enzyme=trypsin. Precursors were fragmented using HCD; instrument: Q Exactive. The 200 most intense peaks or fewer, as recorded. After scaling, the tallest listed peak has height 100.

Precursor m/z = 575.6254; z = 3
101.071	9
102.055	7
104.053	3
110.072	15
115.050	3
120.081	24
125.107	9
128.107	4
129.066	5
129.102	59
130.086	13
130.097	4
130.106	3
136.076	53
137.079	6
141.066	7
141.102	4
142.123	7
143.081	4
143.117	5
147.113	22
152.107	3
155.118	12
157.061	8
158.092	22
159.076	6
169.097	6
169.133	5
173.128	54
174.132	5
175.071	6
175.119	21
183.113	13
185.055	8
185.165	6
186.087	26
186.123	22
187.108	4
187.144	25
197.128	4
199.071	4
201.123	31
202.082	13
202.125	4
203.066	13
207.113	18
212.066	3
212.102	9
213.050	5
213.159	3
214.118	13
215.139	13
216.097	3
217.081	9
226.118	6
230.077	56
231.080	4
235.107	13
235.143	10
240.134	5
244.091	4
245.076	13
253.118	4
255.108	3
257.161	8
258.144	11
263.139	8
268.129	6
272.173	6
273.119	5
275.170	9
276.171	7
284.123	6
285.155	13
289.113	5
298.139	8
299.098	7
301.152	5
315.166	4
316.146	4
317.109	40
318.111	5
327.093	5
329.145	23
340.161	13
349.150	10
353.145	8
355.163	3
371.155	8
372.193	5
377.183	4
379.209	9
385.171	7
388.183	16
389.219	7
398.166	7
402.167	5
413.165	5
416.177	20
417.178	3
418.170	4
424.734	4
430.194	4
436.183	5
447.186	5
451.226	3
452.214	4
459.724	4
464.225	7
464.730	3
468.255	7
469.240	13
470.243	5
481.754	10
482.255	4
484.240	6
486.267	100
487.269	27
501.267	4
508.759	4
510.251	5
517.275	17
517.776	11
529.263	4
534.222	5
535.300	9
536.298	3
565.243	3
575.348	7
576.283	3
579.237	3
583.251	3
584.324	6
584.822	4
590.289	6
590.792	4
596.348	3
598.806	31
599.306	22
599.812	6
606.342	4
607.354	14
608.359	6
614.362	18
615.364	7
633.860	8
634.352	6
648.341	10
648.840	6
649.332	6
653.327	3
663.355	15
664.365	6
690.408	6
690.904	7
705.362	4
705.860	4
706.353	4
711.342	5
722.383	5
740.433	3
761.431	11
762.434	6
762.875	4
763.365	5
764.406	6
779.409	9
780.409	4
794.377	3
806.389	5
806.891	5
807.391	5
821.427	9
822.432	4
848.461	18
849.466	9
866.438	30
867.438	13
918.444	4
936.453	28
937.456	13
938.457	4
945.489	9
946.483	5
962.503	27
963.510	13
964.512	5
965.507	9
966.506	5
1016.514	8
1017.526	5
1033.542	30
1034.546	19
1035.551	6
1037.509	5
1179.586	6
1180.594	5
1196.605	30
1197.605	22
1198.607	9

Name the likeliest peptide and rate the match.
LSDNVYANSFKPNQK, 99%

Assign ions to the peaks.
ion	m/z
imm(Q)	101.071
imm(F)	120.081
y1-H2O	129.102
y1-NH3	130.086
y1-H2O M+1	130.106
imm(Y)	136.076
imm(Y) M+1	137.079
y1	147.113
a2	173.128
a2 M+1	174.132
b2-H2O	183.113
b2	201.123
b2 M+1	202.125
internal ANS-H2O	255.108
y2-H2O	257.161
y2-NH3	258.144
internal ANS	273.119
y2	275.170
b3-H2O	298.139
internal SDN-H2O	299.098
b3	316.146
internal SDN	317.109
internal SDN M+1	318.111
internal DNV	329.145
internal PNQ	340.161
internal YAN	349.150
internal NVY	377.183
b4-NH3	413.165
internal SDNV	416.177
internal SDNV M+1	417.178
y7^2+	424.734
b4	430.194
internal YANS	436.183
y4-H2O	468.255
y4-NH3	469.240
y4-NH3 M+1	470.243
y8^2+	481.754
y8^2+ M+1	482.255
y4	486.267
internal FKPN	487.269
a5	501.267
y9-NH3^2+	508.759
y9^2+	517.275
y9^2+ M+1	517.776
b5	529.263
y10-NH3^2+	590.289
y10-NH3^2+ M+1	590.792
y10^2+	598.806
y10^2+ M+1	599.306
y10^2+ M+2	599.812
y5	614.362
y5 M+1	615.364
y11^2+	648.341
y11^2+ M+1	648.840
y12^2+	705.362
y12^2+ M+1	705.860
y6	761.431
y6 M+1	762.434
y13^2+	762.875
b7	763.365
y14^2+	806.389
y14^2+ M+1	806.891
y14^2+ M+2	807.391
y7	848.461
y7 M+1	849.466
y8	962.503
y8 M+1	963.510
y8 M+2	964.512
y9-NH3	1016.514
y9-NH3 M+1	1017.526
y9	1033.542
y9 M+1	1034.546
y9 M+2	1035.551
y10-NH3	1179.586
y10-NH3 M+1	1180.594
y10	1196.605
y10 M+1	1197.605
y10 M+2	1198.607

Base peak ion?
m/z 486.267 is y4: the last 4 residues (PNQK), charge 1+.